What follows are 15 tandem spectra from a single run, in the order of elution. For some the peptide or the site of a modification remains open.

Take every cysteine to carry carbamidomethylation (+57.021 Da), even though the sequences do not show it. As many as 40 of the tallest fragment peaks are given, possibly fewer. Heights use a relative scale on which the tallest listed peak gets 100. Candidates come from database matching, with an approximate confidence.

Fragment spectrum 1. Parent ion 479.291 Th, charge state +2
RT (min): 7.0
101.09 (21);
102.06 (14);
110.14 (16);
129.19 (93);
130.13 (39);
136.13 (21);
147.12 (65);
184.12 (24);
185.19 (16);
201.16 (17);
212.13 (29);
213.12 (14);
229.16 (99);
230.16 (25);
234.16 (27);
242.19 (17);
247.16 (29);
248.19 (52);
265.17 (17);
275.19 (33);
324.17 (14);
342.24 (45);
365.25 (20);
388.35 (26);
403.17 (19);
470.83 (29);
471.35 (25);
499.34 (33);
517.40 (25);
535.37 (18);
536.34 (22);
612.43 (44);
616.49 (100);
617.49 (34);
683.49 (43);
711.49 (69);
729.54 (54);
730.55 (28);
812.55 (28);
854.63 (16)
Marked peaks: y1 = 147.12 | y2 = 275.19 | y3 = 388.35 | y4 = 517.40 | y5 = 616.49 | y6 = 729.54 | y6^2 = 365.25 | b2 = 229.16 | b3 = 342.24 | b6 = 683.49 | y1-H2O = 129.19 | b2-NH3 = 212.13 | b3-H2O = 324.17 | a2 = 201.16 | y5 13C = 617.49 | y6 13C = 730.55
Top candidate: NNIVEIKK
Assignment confidence: 99%

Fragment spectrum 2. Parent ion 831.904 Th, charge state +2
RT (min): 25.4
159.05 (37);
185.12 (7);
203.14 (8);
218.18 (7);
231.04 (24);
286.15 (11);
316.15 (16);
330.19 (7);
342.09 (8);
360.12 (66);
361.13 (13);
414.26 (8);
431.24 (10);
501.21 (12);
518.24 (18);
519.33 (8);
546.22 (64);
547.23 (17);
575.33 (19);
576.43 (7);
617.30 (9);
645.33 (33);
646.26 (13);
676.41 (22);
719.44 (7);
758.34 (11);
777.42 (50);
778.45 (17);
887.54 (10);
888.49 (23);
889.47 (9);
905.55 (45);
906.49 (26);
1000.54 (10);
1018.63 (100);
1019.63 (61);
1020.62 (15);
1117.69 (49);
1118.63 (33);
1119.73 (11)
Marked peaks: y2 = 218.18 | y4 = 431.24 | y6 = 575.33 | y7 = 676.41 | y8 = 777.42 | y9 = 905.55 | y10 = 1018.63 | y11 = 1117.69 | b2 = 231.04 | b3 = 360.12 | b4 = 546.22 | b5 = 645.33 | b6 = 758.34 | y4-NH3 = 414.26 | y9-H2O = 887.54 | y9-NH3 = 888.49 | y10-H2O = 1000.54 | b3-H2O = 342.09 | a2 = 203.14 | a5 = 617.30 | y5 or a4 = 518.24 | imm W = 159.05 | b3 13C = 361.13 | b4 13C = 547.23 | y6 13C = 576.43 | b5 13C = 646.26 | y8 13C = 778.45 | y9-NH3 13C = 889.47 | y9 13C = 906.49 | y10 13C = 1019.63 | y11 13C = 1118.63
Top candidate: DDEWVIQTTGSNVAK
Assignment confidence: 99%

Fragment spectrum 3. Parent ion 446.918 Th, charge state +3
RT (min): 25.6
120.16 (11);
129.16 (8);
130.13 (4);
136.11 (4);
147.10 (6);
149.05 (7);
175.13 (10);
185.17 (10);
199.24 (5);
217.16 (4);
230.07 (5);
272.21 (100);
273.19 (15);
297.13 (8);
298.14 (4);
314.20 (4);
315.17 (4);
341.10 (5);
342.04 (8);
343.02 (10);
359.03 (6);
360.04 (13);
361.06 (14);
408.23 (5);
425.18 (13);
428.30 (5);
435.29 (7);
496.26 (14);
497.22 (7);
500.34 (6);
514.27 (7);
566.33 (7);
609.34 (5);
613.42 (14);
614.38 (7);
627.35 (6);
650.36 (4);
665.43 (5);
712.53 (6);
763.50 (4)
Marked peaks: y1 = 175.13 | y2 = 272.21 | y4 = 500.34 | y5 = 613.42 | y6 = 712.53 | b5 = 514.27 | b6 = 627.35 | b6^2 = 314.20 | b3-H2O = 297.13 | b4-H2O = 425.18 | b5-H2O = 496.26 | b6-H2O = 609.34 | y5 13C = 614.38
Top candidate: EGQQALVIIDPR
Assignment confidence: 99%

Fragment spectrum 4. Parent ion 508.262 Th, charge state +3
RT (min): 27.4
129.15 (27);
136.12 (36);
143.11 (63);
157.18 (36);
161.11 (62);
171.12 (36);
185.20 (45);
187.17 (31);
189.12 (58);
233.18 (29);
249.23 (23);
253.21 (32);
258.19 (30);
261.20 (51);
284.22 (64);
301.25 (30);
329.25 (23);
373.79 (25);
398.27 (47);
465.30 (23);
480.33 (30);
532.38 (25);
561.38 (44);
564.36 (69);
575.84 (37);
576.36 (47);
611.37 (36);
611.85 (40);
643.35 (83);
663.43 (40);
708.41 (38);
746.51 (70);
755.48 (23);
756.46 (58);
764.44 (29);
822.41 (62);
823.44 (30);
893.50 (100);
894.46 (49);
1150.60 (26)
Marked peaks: y2 = 261.20 | y3 = 398.27 | y4 = 561.38 | y5 = 708.41 | y6 = 822.41 | y7 = 893.50 | y9^2 = 532.38 | y10 = 1150.60 | y10^2 = 575.84 | y11^2 = 611.37 | b2 = 189.12 | y1-H2O = 129.15 | b2-H2O = 171.12 | b3-H2O = 284.22 | a2 = 161.11 | imm Y = 136.12 | y6 13C = 823.44 | y7 13C = 894.46
Top candidate: STLASGLANFYHNK
Assignment confidence: 99%

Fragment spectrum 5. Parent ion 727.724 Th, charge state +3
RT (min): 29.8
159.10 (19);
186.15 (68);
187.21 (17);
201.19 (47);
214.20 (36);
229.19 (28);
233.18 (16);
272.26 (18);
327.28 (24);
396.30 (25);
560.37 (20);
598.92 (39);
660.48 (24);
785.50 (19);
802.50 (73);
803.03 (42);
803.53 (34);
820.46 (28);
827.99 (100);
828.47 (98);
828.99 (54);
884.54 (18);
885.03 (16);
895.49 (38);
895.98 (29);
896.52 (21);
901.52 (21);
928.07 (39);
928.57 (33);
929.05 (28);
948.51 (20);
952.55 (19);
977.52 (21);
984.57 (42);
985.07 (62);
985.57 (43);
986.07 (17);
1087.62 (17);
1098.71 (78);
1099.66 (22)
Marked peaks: y9 = 1098.71 | y15^2 = 827.99 | y16^2 = 884.54 | y17^2 = 928.07 | y18^2 = 984.57 | b2 = 214.20 | b3 = 327.28 | a2 = 186.15 | b4-H2O or y10^3 = 396.30 | y9 13C = 1099.66
Top candidate: NVLSIPISGDSDRLEHITSK
Assignment confidence: 90%

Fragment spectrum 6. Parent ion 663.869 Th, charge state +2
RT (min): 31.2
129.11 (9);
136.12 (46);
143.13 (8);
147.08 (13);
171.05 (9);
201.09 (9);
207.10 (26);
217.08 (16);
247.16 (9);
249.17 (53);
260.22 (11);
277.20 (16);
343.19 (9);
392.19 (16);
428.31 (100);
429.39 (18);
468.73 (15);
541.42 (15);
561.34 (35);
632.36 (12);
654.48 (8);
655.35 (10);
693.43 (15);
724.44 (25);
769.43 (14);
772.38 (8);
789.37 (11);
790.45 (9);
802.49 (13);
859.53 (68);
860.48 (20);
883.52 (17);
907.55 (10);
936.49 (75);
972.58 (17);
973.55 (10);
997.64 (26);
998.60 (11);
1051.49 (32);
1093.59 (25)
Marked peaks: y1 = 147.08 | y2 = 260.22 | y4 = 428.31 | y5 = 541.42 | y6 = 654.48 | y7 = 769.43 | y8 = 883.52 | y9 = 997.64 | b2 = 217.08 | y1-H2O = 129.11 | y10-NH3 = 1093.59 | y4 13C = 429.39 | y9 13C = 998.60
Top candidate: TDINNDLIPALK
Assignment confidence: 99%

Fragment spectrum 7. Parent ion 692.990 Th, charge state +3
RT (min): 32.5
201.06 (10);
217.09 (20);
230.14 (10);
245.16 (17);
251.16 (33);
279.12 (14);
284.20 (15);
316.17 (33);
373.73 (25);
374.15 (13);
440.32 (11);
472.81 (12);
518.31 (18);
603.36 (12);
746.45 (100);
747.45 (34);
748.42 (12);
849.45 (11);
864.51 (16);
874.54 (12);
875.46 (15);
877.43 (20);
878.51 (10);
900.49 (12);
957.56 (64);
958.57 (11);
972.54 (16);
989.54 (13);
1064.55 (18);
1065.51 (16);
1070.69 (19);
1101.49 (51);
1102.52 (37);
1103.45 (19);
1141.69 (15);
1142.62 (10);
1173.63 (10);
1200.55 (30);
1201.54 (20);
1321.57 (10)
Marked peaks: y5 = 518.31 | y7 = 746.45 | y7^2 = 373.73 | y8 = 877.43 | b9 = 972.54 | b10 = 1101.49 | b11 = 1200.55 | y2-H2O = 230.14 | y7 13C = 747.45 | y8 13C = 878.51 | b10 13C = 1102.52 | b11 13C = 1201.54
Top candidate: ALEAHMDGFEVMPMAQATK
Assignment confidence: 90%

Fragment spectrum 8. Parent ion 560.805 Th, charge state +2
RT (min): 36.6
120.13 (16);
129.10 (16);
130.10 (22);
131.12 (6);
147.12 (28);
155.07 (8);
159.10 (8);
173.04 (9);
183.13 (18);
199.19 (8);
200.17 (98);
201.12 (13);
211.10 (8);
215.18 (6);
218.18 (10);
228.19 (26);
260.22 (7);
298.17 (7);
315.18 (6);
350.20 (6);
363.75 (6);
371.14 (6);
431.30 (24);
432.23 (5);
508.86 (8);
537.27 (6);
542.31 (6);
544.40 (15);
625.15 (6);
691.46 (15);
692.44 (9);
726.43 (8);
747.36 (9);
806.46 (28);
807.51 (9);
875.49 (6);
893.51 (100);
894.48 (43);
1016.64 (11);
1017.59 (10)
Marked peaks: y1 = 147.12 | y2 = 260.22 | y4 = 431.30 | y5 = 544.40 | y6 = 691.46 | y7 = 806.46 | y8 = 893.51 | b2 = 228.19 | b3 = 315.18 | b7 = 747.36 | y1-H2O = 129.10 | y1-NH3 = 130.10 | y8-H2O = 875.49 | b2-NH3 = 211.10 | b3-NH3 = 298.17 | a2 = 200.17 | imm F = 120.13 | y4 13C = 432.23 | y7 13C = 807.51 | y8 13C = 894.48
Top candidate: NLSDFIGNLK
Assignment confidence: 99%

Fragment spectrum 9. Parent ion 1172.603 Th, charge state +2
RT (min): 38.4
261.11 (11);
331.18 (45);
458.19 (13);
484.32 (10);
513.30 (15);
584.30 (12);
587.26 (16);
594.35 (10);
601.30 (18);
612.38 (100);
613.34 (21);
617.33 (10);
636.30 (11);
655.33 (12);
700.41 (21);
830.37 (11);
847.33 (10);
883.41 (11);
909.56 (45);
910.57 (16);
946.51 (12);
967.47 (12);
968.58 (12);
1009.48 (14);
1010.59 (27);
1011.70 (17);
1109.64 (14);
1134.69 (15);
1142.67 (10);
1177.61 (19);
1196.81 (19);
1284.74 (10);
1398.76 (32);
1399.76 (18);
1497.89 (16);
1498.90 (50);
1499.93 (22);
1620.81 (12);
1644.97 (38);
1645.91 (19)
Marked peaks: y3 = 331.18 | y6 = 612.38 | y9 = 909.56 | y10 = 1010.59 | y11 = 1109.64 | y12 = 1196.81 | y14 = 1398.76 | y15 = 1497.89 | y16 = 1644.97 | b4 = 458.19 | b5 = 587.26 | b6 = 700.41 | b7 = 847.33 | b8 = 946.51 | y6-H2O = 594.35 | b7-NH3 = 830.37 | y6 13C = 613.34 | y9 13C = 910.57 | y10 13C = 1011.70 | y14 13C = 1399.76 | y16 13C = 1645.91
Top candidate: VDENEIFVDSSVTPSIPLAPSK
Assignment confidence: 99%

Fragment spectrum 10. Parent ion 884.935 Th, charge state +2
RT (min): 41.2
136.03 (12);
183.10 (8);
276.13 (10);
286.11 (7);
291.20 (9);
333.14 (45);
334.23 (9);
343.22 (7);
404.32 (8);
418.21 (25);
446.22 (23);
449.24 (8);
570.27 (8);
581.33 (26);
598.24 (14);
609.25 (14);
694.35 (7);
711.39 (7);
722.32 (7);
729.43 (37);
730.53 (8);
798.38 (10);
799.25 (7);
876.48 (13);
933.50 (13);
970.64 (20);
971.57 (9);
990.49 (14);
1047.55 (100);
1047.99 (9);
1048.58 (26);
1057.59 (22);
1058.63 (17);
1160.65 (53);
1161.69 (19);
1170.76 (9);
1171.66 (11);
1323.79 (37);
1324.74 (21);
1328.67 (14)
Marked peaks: y3 = 291.20 | y4 = 404.32 | y7 = 729.43 | y8 = 876.48 | y9 = 933.50 | y10 = 990.49 | y11 = 1047.55 | y12 = 1160.65 | y13 = 1323.79 | b2 = 276.13 | b3 = 333.14 | b4 = 446.22 | b5 = 609.25 | b6 = 722.32 | y7-H2O = 711.39 | a4 = 418.21 | a6 = 694.35 | imm Y = 136.03 | y7 13C = 730.53 | y12 13C = 1161.69 | y13 13C = 1324.74
Top candidate: CDGLYIGGGFPEVLGSK
Assignment confidence: 99%

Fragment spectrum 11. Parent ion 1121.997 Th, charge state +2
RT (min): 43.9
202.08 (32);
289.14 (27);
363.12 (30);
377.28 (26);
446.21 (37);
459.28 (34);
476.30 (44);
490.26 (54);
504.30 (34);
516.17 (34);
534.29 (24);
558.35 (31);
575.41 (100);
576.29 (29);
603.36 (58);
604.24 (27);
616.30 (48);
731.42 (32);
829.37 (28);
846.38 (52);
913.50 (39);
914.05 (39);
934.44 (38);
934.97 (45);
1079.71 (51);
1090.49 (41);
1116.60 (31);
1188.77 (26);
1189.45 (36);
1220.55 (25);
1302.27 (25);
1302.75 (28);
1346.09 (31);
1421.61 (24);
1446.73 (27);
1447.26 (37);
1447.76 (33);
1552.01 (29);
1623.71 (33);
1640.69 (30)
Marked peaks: y14 = 1640.69 | b5 = 504.30 | b6 = 603.36 | y5-NH3 = 534.29 | a5 = 476.30 | b6 13C = 604.24
Top candidate: LGLGYVPQNFEDDMIESDNS
Assignment confidence: 60%

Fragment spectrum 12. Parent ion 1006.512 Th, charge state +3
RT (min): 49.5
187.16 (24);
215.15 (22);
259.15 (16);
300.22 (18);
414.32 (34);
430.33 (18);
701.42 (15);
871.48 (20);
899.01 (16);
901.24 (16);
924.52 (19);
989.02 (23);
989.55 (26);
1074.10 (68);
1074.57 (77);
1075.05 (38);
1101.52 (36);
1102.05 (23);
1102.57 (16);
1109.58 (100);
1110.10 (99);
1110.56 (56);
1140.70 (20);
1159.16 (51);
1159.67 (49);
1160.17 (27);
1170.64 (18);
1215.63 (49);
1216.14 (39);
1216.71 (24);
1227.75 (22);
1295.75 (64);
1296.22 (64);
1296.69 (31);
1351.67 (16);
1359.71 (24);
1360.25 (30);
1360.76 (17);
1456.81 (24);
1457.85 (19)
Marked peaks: y16^2 = 924.52 | y17^2 = 989.02 | y19^2 = 1074.10 | y20^2 = 1109.58 | y21^2 = 1159.16 | y22^2 = 1215.63 | y23^2 = 1295.75 | y24^2 = 1359.71 | b2 = 187.16 | b3 = 300.22 | b6 = 701.42 | b8 = 871.48 | b11 = 1170.64
Top candidate: DAIQCLVAGIEQRPTEAYSSPAQFLPR
Assignment confidence: 90%

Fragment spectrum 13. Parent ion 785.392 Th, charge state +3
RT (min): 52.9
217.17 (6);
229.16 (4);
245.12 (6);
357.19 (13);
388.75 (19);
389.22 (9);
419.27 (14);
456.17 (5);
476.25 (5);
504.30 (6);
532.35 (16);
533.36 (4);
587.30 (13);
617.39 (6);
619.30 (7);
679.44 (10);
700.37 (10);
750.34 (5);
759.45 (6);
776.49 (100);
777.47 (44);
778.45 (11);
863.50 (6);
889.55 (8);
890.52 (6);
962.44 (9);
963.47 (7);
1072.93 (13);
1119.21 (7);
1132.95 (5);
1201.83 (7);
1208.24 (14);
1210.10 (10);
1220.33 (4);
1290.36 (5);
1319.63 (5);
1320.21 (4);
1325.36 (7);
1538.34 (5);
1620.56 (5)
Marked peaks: y4 = 419.27 | y5 = 532.35 | y6 = 679.44 | y7 = 776.49 | y7^2 = 388.75 | y8 = 889.55 | b2 = 229.16 | b5 = 587.30 | b6 = 700.37 | b7 = 863.50 | b8 = 962.44 | y7-NH3 = 759.45 | y5 13C = 533.36 | y7 13C = 777.47 | y8 13C = 890.52 | b8 13C = 963.47
Top candidate: LDDDQIYVGPSDFIPFLGNTK
Assignment confidence: 99%

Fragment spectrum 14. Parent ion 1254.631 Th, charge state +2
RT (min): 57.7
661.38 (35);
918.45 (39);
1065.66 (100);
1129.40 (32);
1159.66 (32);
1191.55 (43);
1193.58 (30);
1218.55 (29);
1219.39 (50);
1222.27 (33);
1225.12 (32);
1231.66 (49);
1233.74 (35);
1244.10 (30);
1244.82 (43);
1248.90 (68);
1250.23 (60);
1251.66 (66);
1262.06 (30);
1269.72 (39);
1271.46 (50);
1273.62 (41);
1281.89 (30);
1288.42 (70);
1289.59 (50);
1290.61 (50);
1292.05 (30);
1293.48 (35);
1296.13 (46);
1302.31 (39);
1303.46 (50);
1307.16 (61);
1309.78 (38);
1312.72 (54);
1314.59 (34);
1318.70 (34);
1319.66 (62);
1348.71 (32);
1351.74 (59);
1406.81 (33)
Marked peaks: y6 = 661.38 | y9 = 918.45 | y10 = 1065.66 | y13 = 1406.81
Top candidate: SIDELDTSQLDLIFSAVESQAAR
Assignment confidence: 60%

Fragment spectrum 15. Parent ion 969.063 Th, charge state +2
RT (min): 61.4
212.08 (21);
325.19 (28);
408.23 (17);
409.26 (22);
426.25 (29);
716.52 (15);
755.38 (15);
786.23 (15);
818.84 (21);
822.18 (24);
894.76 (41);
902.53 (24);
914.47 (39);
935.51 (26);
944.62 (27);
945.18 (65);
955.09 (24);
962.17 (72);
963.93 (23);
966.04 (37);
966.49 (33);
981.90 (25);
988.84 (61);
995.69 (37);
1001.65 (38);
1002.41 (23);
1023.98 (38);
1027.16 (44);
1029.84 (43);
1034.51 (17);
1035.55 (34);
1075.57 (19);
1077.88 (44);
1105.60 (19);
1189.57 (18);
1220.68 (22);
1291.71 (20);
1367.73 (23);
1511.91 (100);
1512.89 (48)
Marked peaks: y6 = 716.52 | y9 = 1075.57 | y13 = 1511.91 | b2 = 212.08 | b3 = 325.19 | b4 = 426.25 | b4-H2O = 408.23 | b4-NH3 = 409.26 | y13 13C = 1512.89
Top candidate: NPLTPIILACQLLLTEK
Assignment confidence: 90%

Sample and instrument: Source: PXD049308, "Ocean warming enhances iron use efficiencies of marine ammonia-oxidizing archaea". Taxonomy: Nitrosopumilus maritimus SCM1. Mid-exponential cells; proteins extracted by modified bead-beating method, trypsin digested; LC-MS/MS on Dionex nanoLC coupled to Thermo Orbitrap Fusion. Sample details: strain: SCM1; material: whole cells; medium: trace metal clean medium with 1 mM ammonia. Digestion was done with trypsin. Acquired on Orbitrap Fusion. Expect fragment mass errors of up to 0.5 m/z.